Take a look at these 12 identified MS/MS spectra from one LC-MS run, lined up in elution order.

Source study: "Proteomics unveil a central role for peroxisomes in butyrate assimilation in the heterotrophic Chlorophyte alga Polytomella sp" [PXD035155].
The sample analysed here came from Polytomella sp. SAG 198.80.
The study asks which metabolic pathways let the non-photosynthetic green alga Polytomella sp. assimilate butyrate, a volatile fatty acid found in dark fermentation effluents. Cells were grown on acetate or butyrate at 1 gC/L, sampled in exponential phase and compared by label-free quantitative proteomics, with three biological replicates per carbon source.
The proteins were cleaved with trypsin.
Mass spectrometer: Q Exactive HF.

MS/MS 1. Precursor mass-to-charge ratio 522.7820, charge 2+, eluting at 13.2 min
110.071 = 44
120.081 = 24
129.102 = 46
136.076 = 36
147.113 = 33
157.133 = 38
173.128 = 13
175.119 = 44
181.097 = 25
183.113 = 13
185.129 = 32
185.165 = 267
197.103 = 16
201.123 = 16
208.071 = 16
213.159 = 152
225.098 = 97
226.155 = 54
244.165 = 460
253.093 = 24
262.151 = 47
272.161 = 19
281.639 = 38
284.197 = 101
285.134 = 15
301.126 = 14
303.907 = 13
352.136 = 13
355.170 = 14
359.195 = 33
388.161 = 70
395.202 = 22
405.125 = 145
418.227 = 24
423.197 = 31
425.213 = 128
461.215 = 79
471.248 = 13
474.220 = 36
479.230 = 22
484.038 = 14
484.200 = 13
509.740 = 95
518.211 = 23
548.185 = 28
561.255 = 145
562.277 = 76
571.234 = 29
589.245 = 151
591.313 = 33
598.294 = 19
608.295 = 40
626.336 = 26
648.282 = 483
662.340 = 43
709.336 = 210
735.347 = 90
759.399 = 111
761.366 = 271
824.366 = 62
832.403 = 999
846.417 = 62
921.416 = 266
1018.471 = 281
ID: VIAISSDDPK
Probability: 0.99
Measured neutral mass: 1043.549 Da
Assigned peaks: 129.102 y1-H2O, 147.113 y1, 157.133 IA-CO internal, 173.128 IS-CO internal, 183.113 IS-H2O internal, 185.129 IA internal, 185.165 a2, 201.123 IS internal, 213.159 b2, 226.155 y2-H2O, 244.165 y2, 272.161 AIS internal, 284.197 b3, 359.195 y3, 405.125 SSDD internal, 474.220 y4, 561.255 y5, 648.282 y6, 761.366 y7, 832.403 y8

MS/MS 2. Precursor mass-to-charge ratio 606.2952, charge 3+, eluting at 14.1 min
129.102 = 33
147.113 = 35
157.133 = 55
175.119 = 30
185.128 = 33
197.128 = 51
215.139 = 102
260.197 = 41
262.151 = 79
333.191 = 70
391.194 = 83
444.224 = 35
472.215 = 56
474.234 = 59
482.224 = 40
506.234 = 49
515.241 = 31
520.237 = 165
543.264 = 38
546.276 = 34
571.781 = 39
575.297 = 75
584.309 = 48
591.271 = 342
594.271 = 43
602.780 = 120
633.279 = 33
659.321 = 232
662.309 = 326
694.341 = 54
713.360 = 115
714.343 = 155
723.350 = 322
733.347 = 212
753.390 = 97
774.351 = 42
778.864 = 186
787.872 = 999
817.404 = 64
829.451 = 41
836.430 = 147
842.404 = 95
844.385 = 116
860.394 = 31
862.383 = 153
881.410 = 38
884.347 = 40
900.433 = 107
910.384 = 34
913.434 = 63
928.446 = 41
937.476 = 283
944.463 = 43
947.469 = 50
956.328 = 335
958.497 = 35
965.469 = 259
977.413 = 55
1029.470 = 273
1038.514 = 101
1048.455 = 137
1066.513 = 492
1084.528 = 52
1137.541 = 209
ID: EIEQIRADEAAAEESR
Probability: 0.99
Measured neutral mass: 1815.864 Da
Assigned peaks: 175.119 y1, 215.139 a2, 262.151 y2, 391.194 y3, 472.215 RADE internal, 482.224 b4-H2O, 520.237 y4, 591.271 y5, 594.271 y11-NH3++, 602.780 y11++, 659.321 y12++, 662.309 y6, 714.343 y13-H2O++, 723.350 y13++, 733.347 y7, 778.864 y14-H2O++, 787.872 y14++, 844.385 y8-H2O, 862.383 y8, 937.476 b8-H2O, 977.413 y9, 1048.455 y10, 1066.513 b9-H2O, 1084.528 b9, 1137.541 b10-H2O

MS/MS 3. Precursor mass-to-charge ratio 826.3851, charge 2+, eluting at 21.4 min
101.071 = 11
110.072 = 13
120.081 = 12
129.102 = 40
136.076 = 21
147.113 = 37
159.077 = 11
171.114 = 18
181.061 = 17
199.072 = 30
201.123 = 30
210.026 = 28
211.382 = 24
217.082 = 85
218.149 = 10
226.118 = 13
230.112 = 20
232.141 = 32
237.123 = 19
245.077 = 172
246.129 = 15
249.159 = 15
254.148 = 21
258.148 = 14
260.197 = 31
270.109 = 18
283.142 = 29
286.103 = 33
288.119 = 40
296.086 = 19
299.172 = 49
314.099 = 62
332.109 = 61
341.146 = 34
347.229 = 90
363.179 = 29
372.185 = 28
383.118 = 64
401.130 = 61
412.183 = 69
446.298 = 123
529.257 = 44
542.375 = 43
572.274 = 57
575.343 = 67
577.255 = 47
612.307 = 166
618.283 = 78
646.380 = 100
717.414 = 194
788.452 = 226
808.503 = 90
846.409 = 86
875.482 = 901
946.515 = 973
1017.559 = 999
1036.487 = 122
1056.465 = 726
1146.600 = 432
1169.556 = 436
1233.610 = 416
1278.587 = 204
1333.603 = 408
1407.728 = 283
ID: DESSSEAASAAAEVSLK
Probability: 0.99
Measured neutral mass: 1650.756 Da
Assigned peaks: 129.102 y1-H2O, 147.113 y1, 159.077 AS internal, 201.123 SL internal, 217.082 a2, 230.112 AAS internal, 245.077 b2, 260.197 y2, 270.109 SEA-H2O internal, 288.119 SEA internal, 314.099 b3-H2O, 332.109 b3, 347.229 y3, 401.130 b4-H2O, 446.298 y4, 575.343 y5, 646.380 y6, 717.414 y7, 788.452 y8, 875.482 y9, 946.515 y10, 1017.559 y11, 1146.600 y12

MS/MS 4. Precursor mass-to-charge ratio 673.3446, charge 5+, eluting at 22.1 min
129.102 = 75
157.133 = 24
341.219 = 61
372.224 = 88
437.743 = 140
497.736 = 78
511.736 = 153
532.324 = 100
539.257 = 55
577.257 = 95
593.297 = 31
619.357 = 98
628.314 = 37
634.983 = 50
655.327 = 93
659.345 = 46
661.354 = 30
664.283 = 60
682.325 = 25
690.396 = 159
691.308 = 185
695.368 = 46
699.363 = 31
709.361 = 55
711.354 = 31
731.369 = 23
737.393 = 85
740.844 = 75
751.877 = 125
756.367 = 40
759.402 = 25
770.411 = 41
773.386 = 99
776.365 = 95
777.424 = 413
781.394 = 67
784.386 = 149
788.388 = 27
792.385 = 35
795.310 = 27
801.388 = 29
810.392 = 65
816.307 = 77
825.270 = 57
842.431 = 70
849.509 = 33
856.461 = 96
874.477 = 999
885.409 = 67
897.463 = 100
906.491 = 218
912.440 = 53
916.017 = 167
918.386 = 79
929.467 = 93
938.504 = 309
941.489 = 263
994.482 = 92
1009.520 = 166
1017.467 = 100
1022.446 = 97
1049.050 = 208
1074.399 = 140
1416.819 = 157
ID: (+42.01)-STKPHYEHMIDVAPGRPATETKPSASPIFR
Probability: 0.90
Measured neutral mass: 3361.687 Da
Assigned peaks: 437.743 y8++, 511.736 b8++, 532.324 y4, 577.257 b9++, 593.297 b5, 619.357 y5, 661.354 y19+++, 664.283 PHYEH internal, 690.396 y6, 691.308 b11++, 737.393 y21+++, 740.844 b12++, 756.367 b6, 759.402 y7-H2O, 776.365 b13++, 777.424 y7, 856.461 y8-H2O, 874.477 y8, 885.409 b7, 906.491 y17++, 1049.050 y20++

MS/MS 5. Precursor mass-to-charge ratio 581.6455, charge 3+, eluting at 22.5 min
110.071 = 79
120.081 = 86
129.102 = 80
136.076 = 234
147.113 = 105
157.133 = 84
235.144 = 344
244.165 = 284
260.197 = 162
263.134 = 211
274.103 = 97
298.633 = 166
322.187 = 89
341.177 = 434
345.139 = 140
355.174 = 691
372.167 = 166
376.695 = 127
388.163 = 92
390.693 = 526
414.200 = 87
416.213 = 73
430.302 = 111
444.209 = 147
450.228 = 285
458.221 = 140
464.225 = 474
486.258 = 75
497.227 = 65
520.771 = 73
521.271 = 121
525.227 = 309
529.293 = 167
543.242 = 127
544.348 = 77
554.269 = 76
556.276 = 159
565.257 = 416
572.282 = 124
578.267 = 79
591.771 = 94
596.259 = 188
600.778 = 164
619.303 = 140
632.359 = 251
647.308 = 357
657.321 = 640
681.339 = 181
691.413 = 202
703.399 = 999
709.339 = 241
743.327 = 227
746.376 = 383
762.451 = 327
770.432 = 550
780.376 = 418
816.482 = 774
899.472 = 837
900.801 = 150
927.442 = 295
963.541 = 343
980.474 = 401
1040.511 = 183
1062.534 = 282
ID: LAHSYHAFLASDAVIK
Probability: 0.99
Measured neutral mass: 1741.915 Da
Assigned peaks: 110.071 immonium H, 120.081 immonium F, 129.102 y1-H2O, 136.076 immonium Y, 147.113 y1, 157.133 a2, 260.197 y2, 274.103 ASD internal, 322.187 b3, 345.139 ASDA internal, 355.174 b6++, 372.167 YHA internal, 388.163 HSY internal, 390.693 b7++, 430.302 y4, 464.225 b8++, 520.771 b9++, 554.269 b5-H2O, 572.282 b5, 632.359 y6, 657.321 b12++, 703.399 y7, 709.339 b6, 780.376 b7, 816.482 y8, 927.442 b8, 963.541 y9

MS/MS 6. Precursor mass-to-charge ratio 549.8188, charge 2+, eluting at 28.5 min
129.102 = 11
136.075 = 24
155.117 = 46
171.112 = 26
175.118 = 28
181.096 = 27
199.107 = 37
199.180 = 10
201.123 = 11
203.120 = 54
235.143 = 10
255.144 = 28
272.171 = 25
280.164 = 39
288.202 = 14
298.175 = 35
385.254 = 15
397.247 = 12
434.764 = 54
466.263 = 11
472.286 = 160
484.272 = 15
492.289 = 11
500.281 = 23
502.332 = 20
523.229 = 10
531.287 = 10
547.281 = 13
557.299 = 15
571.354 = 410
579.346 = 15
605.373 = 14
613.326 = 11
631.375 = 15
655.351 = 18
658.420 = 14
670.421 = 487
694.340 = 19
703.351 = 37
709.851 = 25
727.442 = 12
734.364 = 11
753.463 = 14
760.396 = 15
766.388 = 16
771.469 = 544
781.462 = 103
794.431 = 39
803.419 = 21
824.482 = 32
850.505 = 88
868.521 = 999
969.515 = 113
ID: VMPTVVSIPR
Probability: 0.99
Measured neutral mass: 1097.623 Da
Assigned peaks: 171.112 PT-CO internal, 175.118 y1, 181.096 PT-H2O internal, 199.107 PT internal, 201.123 TV internal, 203.120 a2, 255.144 y2-NH3, 272.171 y2, 280.164 PTV-H2O internal, 298.175 PTV internal, 385.254 y3, 434.764 y8++, 472.286 y4, 484.272 PTVVS internal, 500.281 y9++, 571.354 y5, 670.421 y6, 753.463 y7-H2O, 771.469 y7, 850.505 y8-H2O, 868.521 y8

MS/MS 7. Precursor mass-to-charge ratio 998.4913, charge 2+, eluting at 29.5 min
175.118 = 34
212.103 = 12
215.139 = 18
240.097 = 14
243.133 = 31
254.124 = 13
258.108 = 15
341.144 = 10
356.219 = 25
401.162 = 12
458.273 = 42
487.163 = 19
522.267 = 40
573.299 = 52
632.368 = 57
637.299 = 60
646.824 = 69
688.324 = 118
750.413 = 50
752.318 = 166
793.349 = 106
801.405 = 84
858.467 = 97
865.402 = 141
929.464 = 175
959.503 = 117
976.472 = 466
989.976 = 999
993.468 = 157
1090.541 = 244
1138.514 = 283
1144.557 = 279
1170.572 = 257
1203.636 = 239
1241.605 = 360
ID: NRETYEIMTPESVGLTR
Probability: 0.90
Measured neutral mass: 1994.968 Da
Assigned peaks: 175.118 y1, 215.139 LT internal, 243.133 EI internal, 254.124 b2-NH3, 632.368 y6, 793.349 b6, 858.467 y8, 959.503 y9, 989.976 prec-NH3++, 1090.541 y10, 1138.514 b9, 1203.636 y11

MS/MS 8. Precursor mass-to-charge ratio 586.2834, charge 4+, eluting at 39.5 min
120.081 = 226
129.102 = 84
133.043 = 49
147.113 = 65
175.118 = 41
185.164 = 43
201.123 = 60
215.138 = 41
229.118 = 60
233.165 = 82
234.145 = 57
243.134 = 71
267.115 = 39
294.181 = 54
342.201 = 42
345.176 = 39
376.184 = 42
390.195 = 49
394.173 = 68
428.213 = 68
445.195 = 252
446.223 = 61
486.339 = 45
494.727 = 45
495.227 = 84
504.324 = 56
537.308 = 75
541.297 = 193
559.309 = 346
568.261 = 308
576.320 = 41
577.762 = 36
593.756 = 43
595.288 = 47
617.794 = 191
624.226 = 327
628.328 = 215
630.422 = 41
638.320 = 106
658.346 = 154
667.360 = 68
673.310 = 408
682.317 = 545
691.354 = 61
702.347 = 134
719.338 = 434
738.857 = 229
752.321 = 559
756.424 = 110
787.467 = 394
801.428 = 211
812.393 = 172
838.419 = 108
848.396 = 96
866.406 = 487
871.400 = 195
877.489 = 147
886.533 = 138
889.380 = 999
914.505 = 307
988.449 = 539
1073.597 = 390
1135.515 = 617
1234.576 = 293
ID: KTDTLC(+57.02)FIEVFVHKDDC(+57.02)SK
Probability: 0.99
Measured neutral mass: 2341.104 Da
Assigned peaks: 120.081 immonium F, 129.102 y1-H2O, 133.043 immonium C(cam), 147.113 y1, 201.123 EV-CO internal, 215.138 TL internal, 229.118 EV internal, 234.145 y2, 243.134 IE internal, 342.201 IEV internal, 345.176 b3, 376.184 EVF internal, 394.173 y3, 428.213 b4-H2O, 445.195 y7++, 446.223 b4, 494.727 y8++, 541.297 b5-H2O, 559.309 b5, 568.261 y9++, 617.794 y10++, 624.226 y5, 673.310 y11-H2O++, 682.317 y11++, 719.338 b6, 738.857 y12++, 752.321 y6, 812.393 y13++, 848.396 b7-H2O, 866.406 b7, 889.380 y7, 988.449 y8, 1135.515 y9, 1234.576 y10
Probably mixed in: INKGTIEIVSDVIVVR (3+), giving 175.118 y1, 486.339 y4, 756.424 b7, 787.467 y7, 886.533 y8

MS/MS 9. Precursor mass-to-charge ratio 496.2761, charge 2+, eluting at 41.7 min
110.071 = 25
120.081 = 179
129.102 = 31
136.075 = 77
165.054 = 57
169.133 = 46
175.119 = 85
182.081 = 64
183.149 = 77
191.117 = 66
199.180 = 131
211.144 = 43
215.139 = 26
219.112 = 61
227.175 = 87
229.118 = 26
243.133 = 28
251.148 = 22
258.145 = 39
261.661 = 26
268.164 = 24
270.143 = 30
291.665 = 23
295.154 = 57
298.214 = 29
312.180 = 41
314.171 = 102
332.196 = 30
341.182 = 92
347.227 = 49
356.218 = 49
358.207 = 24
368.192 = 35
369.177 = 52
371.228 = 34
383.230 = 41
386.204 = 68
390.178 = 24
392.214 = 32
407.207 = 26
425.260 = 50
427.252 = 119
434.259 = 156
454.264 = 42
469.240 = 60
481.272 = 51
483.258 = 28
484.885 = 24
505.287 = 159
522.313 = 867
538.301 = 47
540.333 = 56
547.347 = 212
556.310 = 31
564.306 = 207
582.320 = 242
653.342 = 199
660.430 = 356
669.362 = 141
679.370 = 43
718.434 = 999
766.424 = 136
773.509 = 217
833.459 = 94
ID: QSGLLTPIY
Probability: 0.90
Measured neutral mass: 990.538 Da
Assigned peaks: 136.075 immonium Y, 182.081 y1, 358.207 a4, 368.192 b4-H2O, 369.177 b4-NH3, 386.204 b4, 392.214 y3, 481.272 b5-H2O, 582.320 b6-H2O, 679.370 b7-H2O

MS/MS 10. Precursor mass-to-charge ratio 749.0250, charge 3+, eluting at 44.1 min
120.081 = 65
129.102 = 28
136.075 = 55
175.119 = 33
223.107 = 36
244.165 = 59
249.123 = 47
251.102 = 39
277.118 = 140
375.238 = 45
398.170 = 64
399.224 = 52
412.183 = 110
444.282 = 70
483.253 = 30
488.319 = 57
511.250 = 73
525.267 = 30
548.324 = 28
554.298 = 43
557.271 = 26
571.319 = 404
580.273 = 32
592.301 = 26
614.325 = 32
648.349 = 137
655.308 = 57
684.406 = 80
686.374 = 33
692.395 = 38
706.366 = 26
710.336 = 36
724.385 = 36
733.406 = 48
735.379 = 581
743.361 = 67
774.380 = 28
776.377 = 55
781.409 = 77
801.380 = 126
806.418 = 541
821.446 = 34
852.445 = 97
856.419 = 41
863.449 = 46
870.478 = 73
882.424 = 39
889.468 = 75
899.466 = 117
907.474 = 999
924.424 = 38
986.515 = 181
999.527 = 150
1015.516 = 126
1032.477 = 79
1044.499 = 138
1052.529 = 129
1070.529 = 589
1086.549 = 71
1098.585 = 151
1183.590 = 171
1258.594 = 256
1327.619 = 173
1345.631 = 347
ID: FELPEGQVSGMYTASC(+57.02)LVTR
Probability: 0.99
Measured neutral mass: 2244.053 Da
Assigned peaks: 120.081 immonium F, 136.075 immonium Y, 175.119 y1, 249.123 a2, 277.118 b2, 375.238 y3, 412.183 PEGQ internal, 488.319 y4, 511.250 PEGQV internal, 648.349 y5, 655.308 b6-H2O, 735.379 y6, 801.380 b7, 806.418 y7, 907.474 y8, 1044.499 b10, 1052.529 y9-H2O, 1070.529 y9, 1258.594 y11, 1327.619 y12-H2O, 1345.631 y12

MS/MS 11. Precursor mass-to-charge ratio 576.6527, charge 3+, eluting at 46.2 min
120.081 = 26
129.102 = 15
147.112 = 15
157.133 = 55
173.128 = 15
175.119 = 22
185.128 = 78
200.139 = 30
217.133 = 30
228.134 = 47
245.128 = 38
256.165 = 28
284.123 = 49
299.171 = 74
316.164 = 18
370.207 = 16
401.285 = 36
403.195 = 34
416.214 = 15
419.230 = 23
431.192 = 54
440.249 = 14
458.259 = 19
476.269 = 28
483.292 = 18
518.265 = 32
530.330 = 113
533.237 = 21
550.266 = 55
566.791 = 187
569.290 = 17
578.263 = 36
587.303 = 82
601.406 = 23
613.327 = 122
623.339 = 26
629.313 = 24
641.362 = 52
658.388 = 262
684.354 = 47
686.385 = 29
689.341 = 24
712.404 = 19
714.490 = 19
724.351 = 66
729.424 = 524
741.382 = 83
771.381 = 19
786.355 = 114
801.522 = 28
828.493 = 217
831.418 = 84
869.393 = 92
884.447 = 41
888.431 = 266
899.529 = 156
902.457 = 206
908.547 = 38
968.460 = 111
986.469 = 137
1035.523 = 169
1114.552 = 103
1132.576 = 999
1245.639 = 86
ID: LAALNLPFFQHETVK
Probability: 0.98
Measured neutral mass: 1726.936 Da
Assigned peaks: 120.081 immonium F, 129.102 y1-H2O, 147.112 y1, 157.133 a2, 185.128 b2, 256.165 b3, 299.171 ALN internal, 370.207 AALN internal, 458.259 y4-H2O, 476.269 y4, 483.292 b5, 518.265 y8++, 566.791 y9++, 613.327 y5, 623.339 y10++, 741.382 y6, 786.355 PFFQHE internal, 1035.523 y8, 1132.576 y9
Probably mixed in: TDKLEPFAVAQEIIR (3+), giving 175.119 y1, 401.285 y3, 530.330 y4, 587.303 b5, 658.388 y5, 684.354 b6, 729.424 y6, 828.493 y7, 831.418 b7, 899.529 y8, 902.457 b8

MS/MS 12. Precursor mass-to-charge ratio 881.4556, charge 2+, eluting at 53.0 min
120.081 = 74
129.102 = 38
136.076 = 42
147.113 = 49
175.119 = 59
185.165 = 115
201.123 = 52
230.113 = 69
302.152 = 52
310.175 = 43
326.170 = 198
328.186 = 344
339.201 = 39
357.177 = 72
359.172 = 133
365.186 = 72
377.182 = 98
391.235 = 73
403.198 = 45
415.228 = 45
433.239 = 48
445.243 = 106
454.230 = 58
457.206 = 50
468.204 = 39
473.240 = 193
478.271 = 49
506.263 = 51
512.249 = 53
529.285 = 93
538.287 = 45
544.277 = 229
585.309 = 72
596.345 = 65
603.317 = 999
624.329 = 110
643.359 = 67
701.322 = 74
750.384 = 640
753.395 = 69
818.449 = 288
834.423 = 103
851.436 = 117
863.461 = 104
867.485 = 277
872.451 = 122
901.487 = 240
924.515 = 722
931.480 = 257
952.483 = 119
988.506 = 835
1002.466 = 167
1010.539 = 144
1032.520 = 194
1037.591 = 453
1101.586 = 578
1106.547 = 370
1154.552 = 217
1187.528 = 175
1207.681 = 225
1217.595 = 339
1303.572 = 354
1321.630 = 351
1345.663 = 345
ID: LVDLSQDQLFPDLMK
Probability: 0.99
Measured neutral mass: 1760.897 Da
Assigned peaks: 120.081 immonium F, 129.102 y1-H2O, 147.113 y1, 185.165 a2, 310.175 b3-H2O, 326.170 PDL internal, 328.186 b3, 357.177 DQL internal, 391.235 y3, 473.240 LFPD internal, 506.263 y4, 585.309 y5-H2O, 603.317 y5, 750.384 y6, 863.461 y7, 872.451 prec-H2O++, 1106.547 y9, 1217.595 y10-NH3, 1321.630 y11